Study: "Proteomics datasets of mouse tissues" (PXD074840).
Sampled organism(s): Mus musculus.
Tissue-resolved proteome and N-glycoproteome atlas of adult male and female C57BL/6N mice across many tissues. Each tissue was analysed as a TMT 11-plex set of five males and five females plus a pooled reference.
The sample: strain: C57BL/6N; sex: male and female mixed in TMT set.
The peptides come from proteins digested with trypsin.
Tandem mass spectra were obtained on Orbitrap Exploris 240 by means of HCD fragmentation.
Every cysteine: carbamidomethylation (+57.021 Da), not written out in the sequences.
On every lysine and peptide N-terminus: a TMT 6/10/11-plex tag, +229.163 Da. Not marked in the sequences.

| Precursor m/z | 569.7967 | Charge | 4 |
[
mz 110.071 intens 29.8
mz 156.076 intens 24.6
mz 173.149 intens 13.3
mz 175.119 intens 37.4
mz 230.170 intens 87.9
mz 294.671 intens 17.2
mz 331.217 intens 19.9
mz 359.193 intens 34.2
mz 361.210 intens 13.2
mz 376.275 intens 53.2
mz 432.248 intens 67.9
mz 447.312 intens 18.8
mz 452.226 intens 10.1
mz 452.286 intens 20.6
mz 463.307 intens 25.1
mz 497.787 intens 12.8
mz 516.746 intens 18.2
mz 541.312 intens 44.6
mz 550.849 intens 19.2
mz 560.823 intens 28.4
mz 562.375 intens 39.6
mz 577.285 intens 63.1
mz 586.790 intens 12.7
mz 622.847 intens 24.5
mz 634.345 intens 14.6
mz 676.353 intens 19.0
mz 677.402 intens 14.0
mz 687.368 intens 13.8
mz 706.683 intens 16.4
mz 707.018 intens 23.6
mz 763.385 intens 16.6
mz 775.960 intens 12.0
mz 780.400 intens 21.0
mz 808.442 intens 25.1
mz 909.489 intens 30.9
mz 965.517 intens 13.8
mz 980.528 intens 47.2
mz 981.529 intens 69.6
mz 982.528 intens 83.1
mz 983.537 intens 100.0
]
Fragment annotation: 175.12 y(1) +R, 294.67 y(4)^2 +WAR, 359.19 y(5)^2 +E, 452.23 y(7)^2 +AD, 516.75 y(8)^2 +E, 331.22 b(1) +T, 452.29 b(4)^2 +QSK, 622.85 b(7)^2 +PED, 687.37 b(8)^2 +E, 780.40 b(10)^2 +AD, 230.17 whole tag
Call: TQSKPEDEADEWARR (0.99)
Modified residues: only the fixed ones
Theoretical neutral mass: 2275.1599 Da
Error: -1.0 ppm
Intensity explained: 24%
Bond coverage: 7 of 14
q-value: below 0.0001
Protein's organism: Mus musculus
Observed mass: 2275.158 Da